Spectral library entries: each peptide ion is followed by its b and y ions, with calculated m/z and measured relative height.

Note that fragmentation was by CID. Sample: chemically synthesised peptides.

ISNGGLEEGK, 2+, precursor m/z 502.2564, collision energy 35
<peak mz="201.123" i="25"/> <b2>
<peak mz="204.134" i="10"/> <y2>
<peak mz="315.166" i="8"/> <b3>
<peak mz="316.666" i="3"/> <y6++>
<peak mz="333.177" i="10"/> <y3>
<peak mz="372.188" i="10"/> <b4>
<peak mz="402.198" i="19"/> <y8++>
<peak mz="429.209" i="8"/> <b5>
<peak mz="445.714" i="19"/> <y9++>
<peak mz="462.219" i="21"/> <y4>
<peak mz="542.293" i="8"/> <b6>
<peak mz="575.304" i="10"/> <y5>
<peak mz="632.325" i="25"/> <y6>
<peak mz="671.336" i="5"/> <b7>
<peak mz="689.346" i="40"/> <y7>
<peak mz="800.378" i="6"/> <b8>
<peak mz="803.389" i="100"/> <y8>
<peak mz="857.400" i="3"/> <b9>
<peak mz="890.421" i="44"/> <y9>

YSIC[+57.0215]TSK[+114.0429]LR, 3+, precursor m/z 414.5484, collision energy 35
<peak mz="175.119" i="8"/> <y1>
<peak mz="251.103" i="25"/> <b2>
<peak mz="265.674" i="6"/> <y3++>
<peak mz="288.203" i="29"/> <y2>
<peak mz="309.190" i="10"/> <y4++>
<peak mz="359.714" i="16"/> <y5++>
<peak mz="364.187" i="3"/> <b3>
<peak mz="439.729" i="36"/> <y6++>
<peak mz="477.721" i="3"/> <b7++>
<peak mz="496.271" i="100"/> <y7++>
<peak mz="524.217" i="4"/> <b4>
<peak mz="530.341" i="22"/> <y3>
<peak mz="534.263" i="1"/> <b8++>
<peak mz="539.787" i="54"/> <y8++>
<peak mz="617.373" i="18"/> <y4>
<peak mz="625.265" i="2"/> <b5>
<peak mz="712.297" i="1"/> <b6>
<peak mz="718.421" i="15"/> <y5>
<peak mz="878.451" i="5"/> <y6>

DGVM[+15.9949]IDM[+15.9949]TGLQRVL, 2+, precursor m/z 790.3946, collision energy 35
<peak mz="231.170" i="6"/> <y2>
<peak mz="272.124" i="3"/> <b3>
<peak mz="387.271" i="17"/> <y3>
<peak mz="419.159" i="17"/> <b4>
<peak mz="515.330" i="20"/> <y4>
<peak mz="532.244" i="14"/> <b5>
<peak mz="581.318" i="3"/> <y10++>
<peak mz="628.414" i="9"/> <y5>
<peak mz="647.271" i="14"/> <b6>
<peak mz="654.836" i="29"/> <y11++>
<peak mz="675.313" i="69"/> <b12++>
<peak mz="685.436" i="20"/> <y6>
<peak mz="704.370" i="11"/> <y12++>
<peak mz="724.847" i="100"/> <b13++>
<peak mz="732.881" i="34"/> <y13++>
<peak mz="895.354" i="11"/> <b8>
<peak mz="933.519" i="14"/> <y8>
<peak mz="952.375" i="9"/> <b9>
<peak mz="1048.546" i="34"/> <y9>
<peak mz="1065.459" i="9"/> <b10>
<peak mz="1161.630" i="17"/> <y10>
<peak mz="1193.518" i="11"/> <b11>
<peak mz="1308.665" i="3"/> <y11>
<peak mz="1349.619" i="11"/> <b12>

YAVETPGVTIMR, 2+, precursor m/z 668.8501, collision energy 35
<peak mz="235.108" i="9"/> <b2>
<peak mz="306.159" i="3"/> <y2>
<peak mz="334.176" i="7"/> <b3>
<peak mz="419.243" i="4"/> <y3>
<peak mz="437.744" i="4"/> <y8++>
<peak mz="463.219" i="12"/> <b4>
<peak mz="520.291" i="19"/> <y4>
<peak mz="551.800" i="17"/> <y10++>
<peak mz="564.266" i="29"/> <b5>
<peak mz="587.318" i="1"/> <y11++>
<peak mz="619.360" i="4"/> <y5>
<peak mz="661.319" i="3"/> <b6>
<peak mz="676.381" i="4"/> <y6>
<peak mz="718.341" i="2"/> <b7>
<peak mz="773.434" i="100"/> <y7>
<peak mz="817.409" i="11"/> <b8>
<peak mz="874.482" i="38"/> <y8>
<peak mz="918.457" i="3"/> <b9>
<peak mz="1003.524" i="37"/> <y9>
<peak mz="1031.541" i="4"/> <b10>
<peak mz="1102.593" i="14"/> <y10>
<peak mz="1162.581" i="3"/> <b11>

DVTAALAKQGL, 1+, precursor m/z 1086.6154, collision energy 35
<peak mz="387.187" i="1"/> <b4>
<peak mz="445.277" i="15"/> <y4>
<peak mz="458.225" i="8"/> <b5>
<peak mz="516.314" i="12"/> <y5>
<peak mz="571.309" i="19"/> <b6>
<peak mz="629.398" i="7"/> <y6>
<peak mz="642.346" i="39"/> <b7>
<peak mz="700.435" i="7"/> <y7>
<peak mz="770.441" i="6"/> <b8>
<peak mz="771.472" i="5"/> <y8>
<peak mz="872.520" i="7"/> <y9>
<peak mz="898.499" i="100"/> <b9>
<peak mz="955.521" i="27"/> <b10>
<peak mz="971.588" i="13"/> <y10>

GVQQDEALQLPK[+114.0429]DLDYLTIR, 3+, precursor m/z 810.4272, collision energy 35
<peak mz="285.156" i="2"/> <b3>
<peak mz="389.251" i="3"/> <y3>
<peak mz="502.335" i="2"/> <y4>
<peak mz="528.241" i="2"/> <b5>
<peak mz="625.841" i="1"/> <y9++>
<peak mz="657.284" i="1"/> <b6>
<peak mz="665.398" i="8"/> <y5>
<peak mz="674.367" i="100"/> <y10++>
<peak mz="711.373" i="2"/> <b12++>
<peak mz="728.321" i="3"/> <b7>
<peak mz="730.909" i="39"/> <y11++>
<peak mz="780.425" i="6"/> <y6>
<peak mz="794.938" i="3"/> <y12++>
<peak mz="825.428" i="1"/> <b14++>
<peak mz="841.405" i="4"/> <b8>
<peak mz="851.480" i="6"/> <y13++>
<peak mz="882.942" i="1"/> <b15++>
<peak mz="886.999" i="5"/> <y14++>
<peak mz="893.509" i="3"/> <y7>
<peak mz="951.520" i="5"/> <y15++>
<peak mz="969.464" i="7"/> <b9>
<peak mz="1008.536" i="13"/> <y8>
<peak mz="1082.548" i="16"/> <b10>
<peak mz="1128.081" i="5"/> <b19++>
<peak mz="1137.092" i="8"/> <y18++>
<peak mz="1347.727" i="3"/> <y10>

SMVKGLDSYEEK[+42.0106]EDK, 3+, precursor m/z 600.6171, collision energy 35
<peak mz="219.080" i="12"/> <b2>
<peak mz="262.140" i="10"/> <y2>
<peak mz="281.148" i="1"/> <y4++>
<peak mz="318.148" i="6"/> <b3>
<peak mz="345.669" i="9"/> <y5++>
<peak mz="366.191" i="3"/> <b7++>
<peak mz="391.182" i="18"/> <y3>
<peak mz="410.190" i="19"/> <y6++>
<peak mz="446.243" i="3"/> <b4>
<peak mz="491.239" i="32"/> <b9++>
<peak mz="503.265" i="2"/> <b5>
<peak mz="535.238" i="13"/> <y8++>
<peak mz="555.760" i="55"/> <b10++>
<peak mz="561.288" i="33"/> <y4>
<peak mz="592.751" i="7"/> <y9++>
<peak mz="616.349" i="14"/> <b6>
<peak mz="620.282" i="15"/> <b11++>
<peak mz="649.293" i="1"/> <y10++>
<peak mz="677.804" i="3"/> <y11++>
<peak mz="690.330" i="69"/> <y5>
<peak mz="705.334" i="24"/> <b12++>
<peak mz="731.376" i="26"/> <b7>
<peak mz="741.852" i="11"/> <y12++>
<peak mz="769.856" i="28"/> <b13++>
<peak mz="791.386" i="100"/> <y13++>
<peak mz="818.408" i="40"/> <b8>
<peak mz="819.373" i="85"/> <y6>
<peak mz="827.369" i="51"/> <b14++>
<peak mz="856.906" i="2"/> <y14++>
<peak mz="981.471" i="22"/> <b9>
<peak mz="982.436" i="12"/> <y7>
<peak mz="1069.468" i="3"/> <y8>
<peak mz="1110.514" i="9"/> <b10>
<peak mz="1239.556" i="1"/> <b11>

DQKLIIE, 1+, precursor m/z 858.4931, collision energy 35
<peak mz="372.188" i="5"/> <b3>
<peak mz="374.229" i="1"/> <y3>
<peak mz="485.272" i="29"/> <b4>
<peak mz="487.313" i="2"/> <y4>
<peak mz="598.356" i="76"/> <b5>
<peak mz="615.408" i="10"/> <y5>
<peak mz="711.440" i="100"/> <b6>
<peak mz="743.466" i="29"/> <y6>

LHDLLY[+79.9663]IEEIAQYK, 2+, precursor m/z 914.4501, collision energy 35
<peak mz="310.176" i="10"/> <y2>
<peak mz="366.177" i="23"/> <b3>
<peak mz="438.235" i="11"/> <y3>
<peak mz="479.261" i="48"/> <b4>
<peak mz="497.266" i="3"/> <y8++>
<peak mz="509.272" i="43"/> <y4>
<peak mz="539.254" i="11"/> <b8++>
<peak mz="592.345" i="29"/> <b5>
<peak mz="603.776" i="3"/> <b9++>
<peak mz="618.781" i="6"/> <y9++>
<peak mz="622.356" i="40"/> <y5>
<peak mz="660.318" i="12"/> <b10++>
<peak mz="675.323" i="4"/> <y10++>
<peak mz="695.836" i="29"/> <b11++>
<peak mz="731.865" i="20"/> <y11++>
<peak mz="751.398" i="45"/> <y6>
<peak mz="759.866" i="22"/> <b12++>
<peak mz="789.379" i="9"/> <y12++>
<peak mz="835.375" i="61"/> <b6>
<peak mz="841.397" i="85"/> <b13++>
<peak mz="857.908" i="64"/> <y13++>
<peak mz="880.441" i="72"/> <y7>
<peak mz="948.459" i="44"/> <b7>
<peak mz="993.525" i="71"/> <y8>
<peak mz="1077.502" i="34"/> <b8>
<peak mz="1206.544" i="51"/> <b9>
<peak mz="1236.555" i="100"/> <y9>
<peak mz="1319.628" i="57"/> <b10>
<peak mz="1349.639" i="72"/> <y10>
<peak mz="1390.665" i="17"/> <b11>
<peak mz="1462.723" i="57"/> <y11>
<peak mz="1518.724" i="22"/> <b12>
<peak mz="1577.750" i="88"/> <y12>
<peak mz="1681.787" i="2"/> <b13>

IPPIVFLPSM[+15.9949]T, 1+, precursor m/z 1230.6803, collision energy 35
<peak mz="451.186" i="13"/> <y4>
<peak mz="520.349" i="6"/> <b5>
<peak mz="564.270" i="20"/> <y5>
<peak mz="667.418" i="46"/> <b6>
<peak mz="711.338" i="12"/> <y6>
<peak mz="780.502" i="100"/> <b7>
<peak mz="810.407" i="4"/> <y7>
<peak mz="877.555" i="2"/> <b8>
<peak mz="964.587" i="4"/> <b9>
<peak mz="1020.543" i="12"/> <y9>
<peak mz="1111.622" i="16"/> <b10>
<peak mz="1117.596" i="16"/> <y10>

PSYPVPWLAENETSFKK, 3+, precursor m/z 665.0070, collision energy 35
<peak mz="348.155" i="5"/> <b3>
<peak mz="427.224" i="2"/> <y7++>
<peak mz="491.746" i="1"/> <y8++>
<peak mz="509.308" i="1"/> <y4>
<peak mz="527.264" i="3"/> <y9++>
<peak mz="544.277" i="6"/> <b5>
<peak mz="583.806" i="2"/> <y10++>
<peak mz="610.356" i="2"/> <y5>
<peak mz="725.372" i="28"/> <y12++>
<peak mz="774.906" i="3"/> <y13++>
<peak mz="823.433" i="100"/> <y14++>
<peak mz="827.409" i="4"/> <b7>
<peak mz="853.441" i="3"/> <y7>
<peak mz="904.965" i="58"/> <y15++>
<peak mz="940.493" i="2"/> <b8>
<peak mz="948.481" i="32"/> <y16++>
<peak mz="982.484" i="3"/> <y8>
<peak mz="1053.521" i="6"/> <y9>
<peak mz="1166.605" i="1"/> <y10>
<peak mz="1449.737" i="2"/> <y12>